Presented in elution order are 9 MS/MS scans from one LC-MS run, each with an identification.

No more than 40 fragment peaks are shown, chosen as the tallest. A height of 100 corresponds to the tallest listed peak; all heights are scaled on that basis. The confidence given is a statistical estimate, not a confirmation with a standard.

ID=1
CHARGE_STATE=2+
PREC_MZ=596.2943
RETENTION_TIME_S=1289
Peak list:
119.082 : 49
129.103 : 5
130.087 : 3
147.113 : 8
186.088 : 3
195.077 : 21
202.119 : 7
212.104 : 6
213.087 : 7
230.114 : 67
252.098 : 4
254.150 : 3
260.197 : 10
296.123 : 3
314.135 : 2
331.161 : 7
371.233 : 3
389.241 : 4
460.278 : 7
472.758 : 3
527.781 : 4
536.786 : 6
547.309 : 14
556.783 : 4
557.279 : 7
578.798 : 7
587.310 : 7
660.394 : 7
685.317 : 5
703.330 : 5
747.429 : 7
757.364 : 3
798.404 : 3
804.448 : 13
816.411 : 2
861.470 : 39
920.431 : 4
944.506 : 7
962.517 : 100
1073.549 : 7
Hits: {"ATVYWDATHK": "90%"}
Mods: none; Monoisotopic mass: 1190.5720 Da; Observed mass: 1190.574 Da; Stretches of unproven order: A1-V3, W5-H9
Assignments:
147.113 y1
757.364 y6
920.431 y7
129.103 y1-H2O
130.087 y1-NH3
254.150 b3-H2O
Likely co-fragmented peptide: TQTGGSLSAELK/2 at m/z 596.31, with b2 230.114, y2 260.197, b3 331.161, y3 389.241, y4 460.278, y5 547.309, y6 660.394, y7 747.429, y8 804.448, y9 861.470, y10 962.517

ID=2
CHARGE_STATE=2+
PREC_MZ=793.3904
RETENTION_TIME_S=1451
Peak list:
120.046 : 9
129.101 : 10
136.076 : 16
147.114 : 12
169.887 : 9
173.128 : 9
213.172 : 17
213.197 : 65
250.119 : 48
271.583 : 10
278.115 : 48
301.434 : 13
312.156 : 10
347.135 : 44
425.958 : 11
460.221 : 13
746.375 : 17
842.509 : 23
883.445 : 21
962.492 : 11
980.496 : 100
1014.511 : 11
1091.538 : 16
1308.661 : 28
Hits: {"NYSIQPHGLHYEK": "90%"}
Mods: none; Monoisotopic mass: 1584.7685 Da; Observed mass: 1584.766 Da; Stretches of unproven order: N1-Y2, S3-Q5, G8-E12
Assignments:
147.114 y1
746.375 y6
883.445 y7
980.496 y8
1308.661 y11
278.115 b2
129.101 y1-H2O
962.492 y8-H2O
1091.538 y9-NH3
347.135 b3-H2O
460.221 b4-H2O
250.119 a2
136.076 imm Y

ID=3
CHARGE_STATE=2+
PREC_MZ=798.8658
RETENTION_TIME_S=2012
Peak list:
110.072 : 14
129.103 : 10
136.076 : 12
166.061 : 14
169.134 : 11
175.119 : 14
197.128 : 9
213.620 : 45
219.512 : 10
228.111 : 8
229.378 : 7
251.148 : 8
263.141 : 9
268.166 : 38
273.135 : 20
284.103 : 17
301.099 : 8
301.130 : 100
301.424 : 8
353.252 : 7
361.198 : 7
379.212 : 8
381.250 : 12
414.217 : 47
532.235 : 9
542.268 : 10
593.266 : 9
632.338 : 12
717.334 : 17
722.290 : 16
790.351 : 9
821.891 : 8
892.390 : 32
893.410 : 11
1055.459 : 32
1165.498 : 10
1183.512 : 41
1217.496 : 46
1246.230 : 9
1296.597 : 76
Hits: {"YHLQYGIGTC(+57.02)NDR": "99%"}
Mods: carbamidomethylation on C10; Monoisotopic mass: 1595.7151 Da; Observed mass: 1595.717 Da; Stretches of unproven order: G6-I7, G8-D12
Assignments:
175.119 y1
722.290 y6
892.390 y8
1055.459 y9
1183.512 y10
1296.597 y11
717.334 y12^2+
301.130 b2
414.217 b3
542.268 b4
1165.498 y10-H2O
273.135 a2
790.351 precursor-NH3^2+
251.148 int. HL
379.212 int. HLQ
110.072 imm H
136.076 imm Y

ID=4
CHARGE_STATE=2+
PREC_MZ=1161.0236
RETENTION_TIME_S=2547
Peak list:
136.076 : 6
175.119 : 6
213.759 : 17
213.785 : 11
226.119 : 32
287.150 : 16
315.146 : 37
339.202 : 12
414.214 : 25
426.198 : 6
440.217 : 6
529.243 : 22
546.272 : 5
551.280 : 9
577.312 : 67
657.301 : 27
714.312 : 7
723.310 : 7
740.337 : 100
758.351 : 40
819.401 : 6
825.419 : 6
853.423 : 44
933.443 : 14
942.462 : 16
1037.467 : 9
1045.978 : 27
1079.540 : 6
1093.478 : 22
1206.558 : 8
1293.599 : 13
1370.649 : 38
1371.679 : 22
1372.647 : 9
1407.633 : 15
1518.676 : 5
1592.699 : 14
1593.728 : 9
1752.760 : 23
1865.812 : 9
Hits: {"ETPQIC(+57.02)GQNSIC(+57.02)NNQPGTFR": "99%"}
Mods: carbamidomethylation on C6 and carbamidomethylation on C12; Monoisotopic mass: 2320.0325 Da; Observed mass: 2320.033 Da; Stretches of unproven order: E1-T2, P3-Q4, G7-Q8, N14-Q15, P16-F19
Assignments:
175.119 y1
577.312 y5
819.401 y7
933.443 y8
1093.478 y9
1206.558 y10
1293.599 y11
1407.633 y12
1592.699 y14
1752.760 y15
1865.812 y16
1045.978 y18^2+
1518.676 y13-NH3
1037.467 y18-NH3^2+
551.280 b5-H2O
339.202 int. PQI

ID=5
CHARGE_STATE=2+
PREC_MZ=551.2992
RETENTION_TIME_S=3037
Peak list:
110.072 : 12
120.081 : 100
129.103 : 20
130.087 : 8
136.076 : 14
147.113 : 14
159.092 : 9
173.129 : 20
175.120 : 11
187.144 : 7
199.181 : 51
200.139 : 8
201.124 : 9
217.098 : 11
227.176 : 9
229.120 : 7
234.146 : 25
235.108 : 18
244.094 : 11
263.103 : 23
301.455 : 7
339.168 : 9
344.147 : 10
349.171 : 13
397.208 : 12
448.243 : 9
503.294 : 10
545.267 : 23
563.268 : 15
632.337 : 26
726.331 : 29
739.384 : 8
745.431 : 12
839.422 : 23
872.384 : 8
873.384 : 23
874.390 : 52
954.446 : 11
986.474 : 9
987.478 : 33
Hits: {"ENLLEQVTR": "90%"}
Mods: none; Monoisotopic mass: 1100.5826 Da; Observed mass: 1100.584 Da; Stretches of unproven order: E1-N2, Q6-T8
Assignments:
175.120 y1
503.294 y4
632.337 y5
745.431 y6
244.094 b2
339.168 b3-H2O
Likely co-fragmented peptide: FDLYDVDSK/2 at m/z 551.26, with y1 147.113, y2 234.146, b2 263.103, y3 349.171, y4 448.243, y5 563.268, y6 726.331, y7 839.422, y8 954.446

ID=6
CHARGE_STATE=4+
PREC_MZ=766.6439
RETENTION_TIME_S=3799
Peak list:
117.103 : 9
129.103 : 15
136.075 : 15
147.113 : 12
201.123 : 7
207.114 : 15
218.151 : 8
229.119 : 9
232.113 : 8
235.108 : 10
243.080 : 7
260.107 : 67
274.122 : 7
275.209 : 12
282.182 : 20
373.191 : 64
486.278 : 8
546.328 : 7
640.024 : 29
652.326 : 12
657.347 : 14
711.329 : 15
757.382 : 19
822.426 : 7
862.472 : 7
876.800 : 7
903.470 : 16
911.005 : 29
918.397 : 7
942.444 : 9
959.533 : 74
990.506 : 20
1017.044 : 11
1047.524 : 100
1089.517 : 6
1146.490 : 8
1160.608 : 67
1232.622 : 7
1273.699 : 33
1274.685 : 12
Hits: {"AYNSPQEQLDPPVTSIYSKDEVVLDKK": "90%"}
Mods: none; Monoisotopic mass: 3062.5448 Da; Observed mass: 3062.546 Da; Stretches of unproven order: A1-Y2, N3-S4, P5-Q8, V13-D25
Assignments:
147.113 y1
275.209 y2
862.472 y15^2+
911.005 y16^2+
959.533 y17^2+
640.024 y17^3+
1017.044 y18^2+
876.800 y23^3+
235.108 b2
918.397 b8
129.103 y1-H2O
207.114 a2
711.329 int. PQEQLD
136.075 imm Y

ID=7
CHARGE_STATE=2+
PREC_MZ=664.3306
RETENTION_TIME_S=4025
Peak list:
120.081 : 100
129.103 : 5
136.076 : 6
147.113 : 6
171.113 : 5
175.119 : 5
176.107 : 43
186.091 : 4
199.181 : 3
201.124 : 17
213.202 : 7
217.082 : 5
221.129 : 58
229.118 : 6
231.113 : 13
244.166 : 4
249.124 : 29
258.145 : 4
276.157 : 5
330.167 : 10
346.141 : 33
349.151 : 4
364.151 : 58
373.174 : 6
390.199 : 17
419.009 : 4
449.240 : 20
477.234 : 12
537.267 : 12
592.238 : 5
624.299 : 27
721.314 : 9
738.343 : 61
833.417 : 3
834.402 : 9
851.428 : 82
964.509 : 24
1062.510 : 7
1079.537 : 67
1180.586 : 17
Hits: {"FTDILNSFNEK": "99%"}
Mods: none; Monoisotopic mass: 1326.6456 Da; Observed mass: 1326.647 Da; Stretches of unproven order: none
Assignments:
147.113 y1
276.157 y2
390.199 y3
537.267 y4
624.299 y5
738.343 y6
851.428 y7
964.509 y8
1079.537 y9
1180.586 y10
249.124 b2
364.151 b3
477.234 b4
129.103 y1-H2O
258.145 y2-H2O
373.174 y3-NH3
721.314 y6-NH3
833.417 y7-H2O
834.402 y7-NH3
1062.510 y9-NH3
231.113 b2-H2O
346.141 b3-H2O
221.129 a2
449.240 a4
201.124 int. DI-CO
217.082 int. TD
229.118 int. DI
330.167 int. TDI
349.151 int. NSF
120.081 imm F

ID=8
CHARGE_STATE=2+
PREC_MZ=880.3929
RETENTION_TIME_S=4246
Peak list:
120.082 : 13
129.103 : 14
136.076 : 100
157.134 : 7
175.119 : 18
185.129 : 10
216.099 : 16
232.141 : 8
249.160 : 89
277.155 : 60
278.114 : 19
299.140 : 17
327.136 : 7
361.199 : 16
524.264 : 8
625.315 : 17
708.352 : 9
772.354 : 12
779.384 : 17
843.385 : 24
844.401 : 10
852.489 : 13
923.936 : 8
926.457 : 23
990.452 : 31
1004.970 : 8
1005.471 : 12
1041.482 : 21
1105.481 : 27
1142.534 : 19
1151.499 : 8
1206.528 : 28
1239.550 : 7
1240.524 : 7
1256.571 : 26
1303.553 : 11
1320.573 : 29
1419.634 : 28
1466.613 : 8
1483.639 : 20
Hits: {"IYYNTDFAM(+15.99)TYWR": "99%"}
Mods: oxidation on M9; Monoisotopic mass: 1758.7712 Da; Observed mass: 1758.771 Da; Stretches of unproven order: I1-Y2
Assignments:
175.119 y1
361.199 y2
524.264 y3
625.315 y4
772.354 y5
843.385 y6
990.452 y7
1105.481 y8
1206.528 y9
1320.573 y10
1483.639 y11
277.155 b2
708.352 y5-CH4SO
779.384 y6-CH4SO
926.457 y7-CH4SO
1041.482 y8-CH4SO
1142.534 y9-CH4SO
1256.571 y10-CH4SO
1303.553 y10-NH3
1419.634 y11-CH4SO
1466.613 y11-NH3
249.160 a2
216.099 int. NT
278.114 int. YN
299.140 int. YY-CO
327.136 int. YY
120.082 imm F
136.076 imm Y

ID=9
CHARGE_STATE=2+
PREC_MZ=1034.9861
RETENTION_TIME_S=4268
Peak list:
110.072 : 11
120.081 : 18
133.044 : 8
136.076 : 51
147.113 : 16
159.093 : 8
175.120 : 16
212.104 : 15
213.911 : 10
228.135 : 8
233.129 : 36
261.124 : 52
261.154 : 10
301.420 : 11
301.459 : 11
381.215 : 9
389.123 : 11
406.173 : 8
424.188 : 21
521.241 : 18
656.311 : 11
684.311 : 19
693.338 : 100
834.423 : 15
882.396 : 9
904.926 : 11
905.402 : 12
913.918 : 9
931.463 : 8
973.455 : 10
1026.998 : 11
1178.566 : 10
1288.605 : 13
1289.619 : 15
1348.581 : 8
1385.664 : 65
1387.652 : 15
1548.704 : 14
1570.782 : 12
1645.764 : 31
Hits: {"YPYPYPPNQDC(+57.02)SWIIR": "90%"}
Mods: carbamidomethylation on C11; Monoisotopic mass: 2067.9513 Da; Observed mass: 2067.958 Da; Stretches of unproven order: Y1-P2, P7-D10, C11-I15
Assignments:
175.120 y1
834.423 y6
1288.605 y10
1385.664 y11
693.338 y11^2+
1645.764 y13
904.926 y14^2+
261.124 b2
424.188 b3
521.241 b4
684.311 b5
931.463 y7-H2O
406.173 b3-H2O
233.129 a2
656.311 a5
212.104 int. PN
133.044 imm C(cam)
136.076 imm Y
159.093 imm W
1289.619 y10 iso1

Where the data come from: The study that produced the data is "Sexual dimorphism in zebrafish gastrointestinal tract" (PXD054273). Organism: Danio rerio. Sample conditions: material: gastrointestinal tract. Cleaved with trypsin. MS/MS on Q Exactive HF, fragmentation by HCD.